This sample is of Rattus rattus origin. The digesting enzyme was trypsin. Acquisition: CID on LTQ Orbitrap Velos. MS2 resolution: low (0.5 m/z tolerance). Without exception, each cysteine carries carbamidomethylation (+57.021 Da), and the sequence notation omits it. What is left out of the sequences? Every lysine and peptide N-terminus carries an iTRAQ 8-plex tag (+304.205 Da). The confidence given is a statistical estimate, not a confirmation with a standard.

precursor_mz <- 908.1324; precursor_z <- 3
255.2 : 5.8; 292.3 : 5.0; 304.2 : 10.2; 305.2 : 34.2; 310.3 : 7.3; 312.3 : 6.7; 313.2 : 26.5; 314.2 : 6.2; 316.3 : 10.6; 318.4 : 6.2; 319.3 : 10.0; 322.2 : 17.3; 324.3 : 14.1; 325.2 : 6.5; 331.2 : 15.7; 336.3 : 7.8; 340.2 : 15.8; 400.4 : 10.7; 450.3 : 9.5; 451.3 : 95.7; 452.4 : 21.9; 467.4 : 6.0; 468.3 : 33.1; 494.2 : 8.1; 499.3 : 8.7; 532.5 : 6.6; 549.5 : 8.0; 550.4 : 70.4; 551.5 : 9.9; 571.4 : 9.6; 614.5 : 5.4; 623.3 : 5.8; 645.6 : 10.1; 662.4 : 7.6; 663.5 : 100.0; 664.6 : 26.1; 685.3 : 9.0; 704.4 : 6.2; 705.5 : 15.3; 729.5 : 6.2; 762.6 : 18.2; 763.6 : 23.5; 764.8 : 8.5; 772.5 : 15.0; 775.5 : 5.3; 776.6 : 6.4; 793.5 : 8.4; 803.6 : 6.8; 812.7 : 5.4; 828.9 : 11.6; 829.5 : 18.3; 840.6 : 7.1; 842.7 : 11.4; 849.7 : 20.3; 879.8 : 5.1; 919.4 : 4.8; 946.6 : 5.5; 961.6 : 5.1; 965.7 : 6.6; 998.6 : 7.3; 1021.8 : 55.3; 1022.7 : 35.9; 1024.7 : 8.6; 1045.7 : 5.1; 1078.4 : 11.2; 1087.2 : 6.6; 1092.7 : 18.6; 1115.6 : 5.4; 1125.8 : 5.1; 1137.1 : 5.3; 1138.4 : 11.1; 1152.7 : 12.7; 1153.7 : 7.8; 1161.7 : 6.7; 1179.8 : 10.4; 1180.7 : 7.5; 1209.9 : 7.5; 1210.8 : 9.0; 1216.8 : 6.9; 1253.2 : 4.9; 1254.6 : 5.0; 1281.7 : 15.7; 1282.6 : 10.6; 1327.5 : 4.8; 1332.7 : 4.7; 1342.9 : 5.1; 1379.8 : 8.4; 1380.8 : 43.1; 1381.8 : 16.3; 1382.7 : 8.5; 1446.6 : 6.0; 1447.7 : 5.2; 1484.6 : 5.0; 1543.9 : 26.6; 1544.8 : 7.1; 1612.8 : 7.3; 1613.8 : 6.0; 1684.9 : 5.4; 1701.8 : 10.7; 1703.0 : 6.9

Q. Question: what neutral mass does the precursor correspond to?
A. The value is 2721.375 Da, the product of (m/z − 1.00728) and 3.

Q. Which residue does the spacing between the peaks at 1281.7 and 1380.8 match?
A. A residue mass of 99.1, that of valine (V), matches the observed gap of 99.1.

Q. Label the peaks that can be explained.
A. 451.3 y1 +K; 550.4 y2 +V; 663.5 y3 +L; 762.6 y4 +V; 849.7 y5 +S; 1021.8 y7 +GD; 1092.7 y8 +A; 1179.8 y9 +S; 1342.9 y10 +Y; 468.3 b1 +Y; 685.3 b3 +CG; 829.5 b5 +SG; 1152.7 b8 +PPE; 1281.7 b9 +E; 1380.8 b10 +V; 1543.9 b11 +Y; 1701.8 b13 +SA; 1087.2 b18++; 532.5 y2-H2O; 645.6 y3-H2O; 946.6 y6-H2O; 1161.7 y9-H2O; 763.6 b11-H2O++; 1612.8 b12-H2O; 842.7 b13-H2O++; 772.5 b4 or b11++; 452.4 y1 13C; 551.5 y2 13C; 664.6 y3 13C; 1022.7 y7 13C; 1153.7 b8 13C; 1180.7 y9 13C; 1282.6 b9 13C; 1381.8 b10 13C; 1544.8 b11 13C; 1613.8 b12-H2O 13C

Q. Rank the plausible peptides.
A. YCGSGPPEEVYSAGDSVLVK
Probability correct: 0.99
Other possibilities: none found

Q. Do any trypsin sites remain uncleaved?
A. Missed cleavages: none.

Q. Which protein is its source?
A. Metalloendopeptidase (Bmp1, F1M798, Rattus norvegicus), residues 942 to 961.

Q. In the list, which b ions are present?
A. b1, b3, b5, b8, b9, b10, b11, b13 and b18.

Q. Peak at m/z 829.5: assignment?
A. For m/z 829.5, the assignment is b5: the first 5 residues (YCGSG), charge 1+.